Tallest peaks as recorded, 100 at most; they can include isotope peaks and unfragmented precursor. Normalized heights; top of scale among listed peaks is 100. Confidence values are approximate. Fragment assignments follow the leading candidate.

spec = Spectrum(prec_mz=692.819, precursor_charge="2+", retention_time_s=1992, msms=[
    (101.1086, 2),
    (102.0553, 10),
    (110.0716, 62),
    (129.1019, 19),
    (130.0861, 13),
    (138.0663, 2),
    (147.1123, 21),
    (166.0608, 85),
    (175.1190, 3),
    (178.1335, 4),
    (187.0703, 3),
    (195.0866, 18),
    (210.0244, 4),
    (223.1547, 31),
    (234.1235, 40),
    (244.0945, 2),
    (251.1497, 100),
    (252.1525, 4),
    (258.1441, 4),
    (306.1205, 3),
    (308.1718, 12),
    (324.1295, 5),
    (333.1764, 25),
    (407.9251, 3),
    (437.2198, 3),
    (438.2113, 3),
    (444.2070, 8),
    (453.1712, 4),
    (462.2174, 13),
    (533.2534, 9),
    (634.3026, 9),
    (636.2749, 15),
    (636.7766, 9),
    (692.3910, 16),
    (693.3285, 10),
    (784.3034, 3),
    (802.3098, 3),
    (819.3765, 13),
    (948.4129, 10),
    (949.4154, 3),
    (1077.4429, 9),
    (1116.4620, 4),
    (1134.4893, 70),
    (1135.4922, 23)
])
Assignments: 251.1497 is b2, 1134.4893 is y12, 110.0716 is H immonium, 223.1547 is a2, 333.1764 is y3, 1135.4922 is y12 13C, 147.1123 is y1, 129.1019 is y1-H2O, 195.0866 is int HG, 636.2749 is y13 2+, 130.0861 is y1-NH3, 819.3765 is y9, 462.2174 is y4, 308.1718 is b3, 102.0553 is E immonium, 948.4129 is y10, 634.3026 is y6, 533.2534 is y5, 636.7766 is y13 2+ 13C, 444.2070 is y4-H2O, 324.1295 is int HGE, 258.1441 is y2-H2O, 252.1525 is b2 13C, 453.1712 is int HGEE, 1116.4620 is y12-H2O, 187.0703 is int GE, 306.1205 is int HGE-H2O, 437.2198 is b4, 949.4154 is y10 13C, 244.0945 is int EGG
Candidate: IHGEEGGATAEGEK (prob. 99%)
Modified residues: none
Calculated monoisotopic mass: 1383.6266 Da
Share of listed intensity explained: 74%
Cleavages seen: 10 of 13
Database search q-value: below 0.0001

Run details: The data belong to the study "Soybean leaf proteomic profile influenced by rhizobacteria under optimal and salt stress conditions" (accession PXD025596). The sample was taken from Glycine max. Conditions of this sample: material: leaf; setting: growth chamber, vermiculite; time: 28 days after planting. Proteins were proteolysed with trypsin. The mass spectrometer used for acquisition was Q Exactive HF.